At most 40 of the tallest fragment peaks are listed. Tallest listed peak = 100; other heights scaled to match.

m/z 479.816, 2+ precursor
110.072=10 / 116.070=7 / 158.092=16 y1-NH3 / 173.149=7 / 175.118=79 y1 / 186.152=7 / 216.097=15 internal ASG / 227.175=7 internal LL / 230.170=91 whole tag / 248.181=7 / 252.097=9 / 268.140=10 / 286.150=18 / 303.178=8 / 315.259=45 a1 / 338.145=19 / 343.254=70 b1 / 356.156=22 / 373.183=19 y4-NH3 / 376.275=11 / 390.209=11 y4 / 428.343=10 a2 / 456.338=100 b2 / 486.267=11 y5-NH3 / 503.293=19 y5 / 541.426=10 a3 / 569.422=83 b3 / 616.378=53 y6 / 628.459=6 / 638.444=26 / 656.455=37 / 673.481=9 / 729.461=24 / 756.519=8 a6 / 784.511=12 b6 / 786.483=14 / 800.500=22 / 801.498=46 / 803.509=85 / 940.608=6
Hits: {"[TMT6plex]-LLLASGR": "65%", "[TMT6plex]-LLLSAGR": "15%", "something else": "20%"}

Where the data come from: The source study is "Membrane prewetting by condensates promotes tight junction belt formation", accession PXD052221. Material from Canis lupus familiaris was analysed. Cleaved with trypsin. Data acquired on Orbitrap Fusion Lumos.